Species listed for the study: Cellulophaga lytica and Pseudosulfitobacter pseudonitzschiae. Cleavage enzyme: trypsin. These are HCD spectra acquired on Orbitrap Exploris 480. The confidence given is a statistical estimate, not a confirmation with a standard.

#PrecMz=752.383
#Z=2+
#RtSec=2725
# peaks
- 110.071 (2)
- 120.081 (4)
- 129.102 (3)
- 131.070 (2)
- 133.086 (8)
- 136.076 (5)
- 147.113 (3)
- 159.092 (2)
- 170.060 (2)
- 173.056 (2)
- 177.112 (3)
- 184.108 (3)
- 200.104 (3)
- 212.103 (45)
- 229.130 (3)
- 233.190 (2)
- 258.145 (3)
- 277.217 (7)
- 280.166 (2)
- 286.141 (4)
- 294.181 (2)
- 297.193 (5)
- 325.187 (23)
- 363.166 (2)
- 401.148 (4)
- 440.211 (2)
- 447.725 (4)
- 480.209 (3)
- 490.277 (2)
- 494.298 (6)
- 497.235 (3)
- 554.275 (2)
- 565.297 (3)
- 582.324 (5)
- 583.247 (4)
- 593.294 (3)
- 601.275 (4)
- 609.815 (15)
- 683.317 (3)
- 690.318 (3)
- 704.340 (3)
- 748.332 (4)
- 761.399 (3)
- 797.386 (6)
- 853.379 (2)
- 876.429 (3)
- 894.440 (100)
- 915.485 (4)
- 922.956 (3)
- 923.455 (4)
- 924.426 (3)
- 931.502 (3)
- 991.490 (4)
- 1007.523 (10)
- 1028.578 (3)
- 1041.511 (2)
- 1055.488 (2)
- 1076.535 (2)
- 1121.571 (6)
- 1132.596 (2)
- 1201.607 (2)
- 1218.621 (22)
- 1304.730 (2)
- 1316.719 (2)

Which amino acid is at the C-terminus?
Lysine [K].

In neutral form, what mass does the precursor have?
From (m/z − 1.00728) × 2 we get 1502.751 Da.

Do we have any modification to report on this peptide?
No, there is none to report.

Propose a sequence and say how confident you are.
DGLPNIPGMDSLFK 0.99

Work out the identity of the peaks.
120.081 [F immonium]; 129.102 [y1-H2O]; 147.113 [y1]; 173.056 [b2]; 184.108 [int PN-CO]; 212.103 [int PN]; 258.145 [a3]; 286.141 [b3]; 294.181 [y2]; 325.187 [int LPN]; 401.148 [int PGMD]; 447.725 [y8++]; 480.209 [b5-NH3]; 494.298 [y4]; 497.235 [b5]; 593.294 [b6-NH3]; 609.815 [y11++]; 797.386 [y7]; 876.429 [y8-H2O]; 894.440 [y8]; 1007.523 [y9]; 1121.571 [y10]; 1218.621 [y11]